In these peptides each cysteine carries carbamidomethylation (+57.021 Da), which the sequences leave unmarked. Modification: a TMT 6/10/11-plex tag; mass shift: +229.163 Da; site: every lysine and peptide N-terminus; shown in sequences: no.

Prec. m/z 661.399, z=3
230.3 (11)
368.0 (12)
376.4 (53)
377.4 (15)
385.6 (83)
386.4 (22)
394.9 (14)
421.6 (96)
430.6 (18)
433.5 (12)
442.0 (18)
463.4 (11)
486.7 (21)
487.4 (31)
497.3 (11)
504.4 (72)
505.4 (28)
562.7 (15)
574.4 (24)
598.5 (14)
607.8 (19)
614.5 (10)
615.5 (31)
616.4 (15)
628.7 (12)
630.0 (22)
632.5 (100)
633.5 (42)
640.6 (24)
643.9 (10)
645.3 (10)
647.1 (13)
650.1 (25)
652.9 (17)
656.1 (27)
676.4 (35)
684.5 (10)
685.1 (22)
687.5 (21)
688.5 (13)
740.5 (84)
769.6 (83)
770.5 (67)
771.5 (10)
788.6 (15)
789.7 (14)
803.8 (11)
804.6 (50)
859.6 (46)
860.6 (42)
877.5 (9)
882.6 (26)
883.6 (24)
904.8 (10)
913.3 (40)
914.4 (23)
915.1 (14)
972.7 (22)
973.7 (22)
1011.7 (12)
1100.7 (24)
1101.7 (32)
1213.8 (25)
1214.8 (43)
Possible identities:
1. GSSILTALQLHQQK (0.99)
Modifications: only the fixed ones | Formula: C82[13C]8H154N22[15N]2O25 | Calculated monoisotopic mass: 1981.1726 Da | Bonds covered: 10 of 13 | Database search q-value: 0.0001 | From protein: DNA repair protein XRCC3 (XRCC3, O43542) | Residues: 59-72 | Species: Homo sapiens | Order taken from the database: G1-I4
Fragment matches: y3 (632.5), b7-H2O++ (421.6), y4++ (385.6), y4 (769.6), y2 (504.4), y1 (376.4), b7 (859.6), y3 isotope (633.5), y3-NH3 (615.5), y2 isotope (505.4), y5 (882.6), b10 (1213.8), b4 (574.4), b9 (1100.7), b8 (972.7), b5 (687.5), b10++ (607.8), b7++ (430.6), y5++ (442.0), y1 isotope (377.4), b6 (788.6), y3-NH3 isotope (616.4), y7++ (562.7), y3-H2O (614.5)

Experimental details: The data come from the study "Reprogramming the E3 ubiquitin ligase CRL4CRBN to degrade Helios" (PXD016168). Material from Homo sapiens was analysed. Sample conditions: run type: fraction series; strain: Jurkat; material: cells; health: T-cell acute lymphoblastic leukemia cell line; time: 4 hours; tmt channels: vehicle (DMSO) x3, ALV1 1 µM, ALV2 1 µM; fraction: 14. Digestion was done with trypsin. Instrument used: Orbitrap Fusion Lumos. Fragmentation used: CID. The fragment scans are low resolution (about ±0.5 m/z).